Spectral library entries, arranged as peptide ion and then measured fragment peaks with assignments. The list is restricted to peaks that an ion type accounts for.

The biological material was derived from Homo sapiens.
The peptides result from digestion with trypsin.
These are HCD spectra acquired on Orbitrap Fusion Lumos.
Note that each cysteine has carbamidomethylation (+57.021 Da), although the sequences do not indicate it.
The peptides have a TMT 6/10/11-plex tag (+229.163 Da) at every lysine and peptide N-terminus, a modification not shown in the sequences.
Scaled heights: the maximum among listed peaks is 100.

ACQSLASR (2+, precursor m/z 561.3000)
929.465=9 <b(7)-18>
860.450=74 <b(6)>
832.459=7 <a(6)>
821.393=54 <y(7)>
789.411=83 <b(5)>
771.399=10 <b(5)-18>
761.418=26 <a(5)>
676.329=100 <b(4)>
661.364=19 <y(6)>
658.319=35 <b(4)-18>
648.333=11 <a(4)>
589.297=38 <b(3)>
552.789=17 <precursor-17^2+>
552.296=69 <precursor-18^2+>
461.237=28 <b(2)>
446.270=11 <y(4)>
433.242=11 <a(2)>
376.129=7 <int. CQS>
333.188=10 <y(3)>
316.161=28 <y(3)-17>
301.207=25 <b(1)>
289.097=7 <int. CQ>
273.212=18 <a(1)>
262.152=11 <y(2)>
245.124=37 <y(2)-17>
230.170=78 <cleaved tag>
175.119=96 <y(1)>
158.092=34 <y(1)-17>
112.087=8 <R-17 immonium>
Posterior probability: 0.99

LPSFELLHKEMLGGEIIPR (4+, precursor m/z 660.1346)
1115.590=21 <y(10) isotope>
1114.592=17 <y(10)>
1029.616=28 <b(7)>
985.549=14 <y(9)>
916.531=58 <b(6)>
854.507=34 <y(8)>
804.959=52 <y(12)^2+>
803.450=82 <b(5)>
741.425=64 <y(7)>
736.930=73 <y(11)^2+ isotope>
736.428=50 <y(11)^2+>
674.407=27 <b(4)>
551.665=24 <b(10)^3+>
527.341=21 <b(3)>
343.254=33 <b(1)>
272.172=16 <y(2)>
255.145=17 <y(2)-17>
230.170=100 <cleaved tag>
175.119=21 <y(1)>
120.080=96 <F immonium>
110.071=43 <H immonium>
Posterior probability: 0.99

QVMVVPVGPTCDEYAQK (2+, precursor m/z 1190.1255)
1593.775=47 <y(12)>
1397.662=23 <y(10)>
867.480=25 <y(5)>
786.473=84 <b(5)>
687.406=100 <b(4)>
588.338=78 <b(3)>
575.373=18 <y(3)>
504.338=14 <y(2)>
457.298=31 <b(2)>
376.278=24 <y(1)>
358.229=51 <b(1)>
230.170=34 <cleaved tag>
Posterior probability: 0.99

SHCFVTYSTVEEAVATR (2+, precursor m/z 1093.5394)
1732.814=26 <y(15)>
1572.779=57 <y(14)>
1540.711=13 <b(11)>
1425.718=54 <y(13)>
1411.682=11 <b(10)>
1326.653=100 <y(12)>
1294.608=19 <b(9)-18>
1225.606=60 <y(11)>
1124.542=20 <b(7)>
1106.512=15 <b(7)-18>
1096.548=10 <a(7)>
1084.536=72 <precursor-18^2+>
1062.536=68 <y(10)>
975.502=16 <y(9)>
961.477=22 <b(6)>
943.464=23 <b(6)-18>
935.435=23 <y(16)^2+>
874.468=14 <y(8)>
870.916=23 <b(13)^2+>
860.429=80 <b(5)>
835.387=30 <b(12)^2+>
832.434=25 <a(5)>
775.393=17 <y(7)>
770.870=23 <b(11)^2+>
761.359=76 <b(4)>
733.365=41 <a(4)>
697.347=17 <b(10)-18^2+>
647.809=32 <b(9)-18^2+>
646.353=43 <y(6)>
614.291=74 <b(3)>
597.286=15 <b(8)-18^2+>
586.299=25 <a(3)>
517.310=51 <y(5)>
454.261=67 <b(2)>
426.266=33 <a(2)>
347.206=15 <y(3)>
317.202=70 <b(1)>
298.096=13 <int. HC>
289.209=15 <a(1)>
259.140=15 <y(2)-17>
230.169=62 <cleaved tag>
175.118=37 <y(1)>
110.071=14 <H immonium>
Posterior probability: 0.99